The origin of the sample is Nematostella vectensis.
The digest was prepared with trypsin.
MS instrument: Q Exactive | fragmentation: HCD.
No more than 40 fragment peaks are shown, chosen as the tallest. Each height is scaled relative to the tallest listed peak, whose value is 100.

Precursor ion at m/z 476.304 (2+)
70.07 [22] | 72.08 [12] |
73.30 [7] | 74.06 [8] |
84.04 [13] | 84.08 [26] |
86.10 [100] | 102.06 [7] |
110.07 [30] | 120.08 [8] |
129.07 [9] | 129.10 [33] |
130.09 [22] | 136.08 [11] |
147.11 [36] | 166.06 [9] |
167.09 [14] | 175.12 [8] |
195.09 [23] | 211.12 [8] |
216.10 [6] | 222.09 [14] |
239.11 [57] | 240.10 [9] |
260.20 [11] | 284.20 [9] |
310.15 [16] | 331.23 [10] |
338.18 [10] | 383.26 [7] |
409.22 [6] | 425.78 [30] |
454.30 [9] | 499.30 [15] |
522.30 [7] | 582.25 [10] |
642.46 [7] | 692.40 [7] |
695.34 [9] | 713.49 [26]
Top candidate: THAVIVALK
P(correct): 99%
Could also be: n/a
Mods: none
Molecular formula: C44H78N12O11
Matched intensity: 69%
Cleavages seen: 8 of 8
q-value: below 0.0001
Measured neutral mass: 950.593 Da
Residues whose order the peaks leave open: none
Peak annotations: 86.10 -> L/I immonium, 239.11 -> b2, 147.11 -> y1, 129.10 -> y1-H2O, 110.07 -> H immonium, 425.78 -> y8^2, 84.08 -> K-NH3 immonium, 713.49 -> y7, 130.09 -> y1-NH3, 310.15 -> b3, 72.08 -> V immonium, 260.20 -> y2, 331.23 -> y3, 284.20 -> int. AVI, 211.12 -> a2, 74.06 -> a1, 383.26 -> int. AVIV, 692.40 -> b7, 522.30 -> b5, 642.46 -> y6, 409.22 -> b4